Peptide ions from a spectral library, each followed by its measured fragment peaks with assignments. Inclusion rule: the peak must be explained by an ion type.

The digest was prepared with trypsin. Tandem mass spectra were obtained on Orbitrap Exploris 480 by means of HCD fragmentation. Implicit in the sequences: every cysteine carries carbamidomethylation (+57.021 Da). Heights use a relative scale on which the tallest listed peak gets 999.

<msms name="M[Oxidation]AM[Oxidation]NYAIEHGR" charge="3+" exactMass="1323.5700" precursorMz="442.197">
<m_z>136.08 175.12 185.10 191.09 219.08 232.14 240.62 249.63 262.09 302.12 306.17 341.69 352.17 369.20 420.87 423.22 480.16 480.23 498.24 553.76 579.22 611.33 643.22 650.26 682.36 845.43 959.48</m_z>
<height>670 128 234 265 118 243 162 83 80 104 150 153 79 747 111 80 139 170 999 109 152 752 142 178 402 170 87</height>
<annotation>"imm(Y)" "y1" "y3++" "a2" "b2" "y2" "y4-H2O++" "y4++" "int(M[Oxidation]N)" "b3-CH4SO" "y5++" "y6++" "y3-NH3" "y3" "precursor-CH4SO+++" "y7++" "b4" "y8++" "y4" "y9++" "b5-CH4SO" "y5" "b5" "b6-CH4SO" "y6" "y7" "y8"</annotation>
</msms>
Estimated probability: 99%

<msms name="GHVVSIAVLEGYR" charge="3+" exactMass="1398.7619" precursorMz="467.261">
<m_z>136.08 175.12 195.09 294.15 395.20 524.25 545.30 575.33 637.33 664.38 736.40</m_z>
<height>559 999 272 263 547 688 587 261 749 486 248</height>
<annotation>"imm(Y)" "y1" "b2" "b3" "y3" "y4" "y10-NH3++" "b6-H2O" "y5" "b7" "y6"</annotation>
</msms>
Estimated probability: 99%

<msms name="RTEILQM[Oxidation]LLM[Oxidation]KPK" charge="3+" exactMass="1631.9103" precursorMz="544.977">
<m_z>129.10 147.11 244.17 371.22 387.20 500.28 519.30 523.65 523.98 585.37 613.37 632.38 741.43 745.46 888.46</m_z>
<height>553 400 388 186 351 999 219 194 208 169 827 400 470 266 184</height>
<annotation>"y1-H2O" "y1" "y2" "b6++" "b3" "b4" "y4" "precursor-CH4SO+++" "precursor-CH4SO+++ isotope" "a5" "b5" "y5" "b6" "y6" "b7"</annotation>
</msms>
Estimated probability: 99%

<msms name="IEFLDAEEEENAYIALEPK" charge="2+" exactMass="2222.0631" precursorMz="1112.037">
<m_z>120.08 129.10 147.11 215.14 226.15 229.12 233.16 243.13 244.17 261.16 277.12 300.15 316.11 355.20 373.21 376.19 390.20 429.20 486.29 557.33 618.31 670.41 833.48 904.52 1018.56 1276.64 1405.69 1534.73 1605.77 1720.80</m_z>
<height>338 86 93 262 78 60 175 999 602 94 87 67 70 265 100 220 494 85 132 350 63 143 133 76 122 184 245 199 145 209</height>
<annotation>"imm(F)" "y1-H2O" "y1" "a2" "y2-H2O" "int(LD)" "int(FL-CO)" "b2" "y2" "int(FL)" "int(EF)" "int(LDA)" "int(DAE)" "y3-H2O" "y3" "int(FLD)" "b3" "int(LDAE)" "y4" "y5" "b5" "y6" "y7" "y8" "y9" "y11" "y12" "y13" "y14" "y15"</annotation>
</msms>
Estimated probability: 99%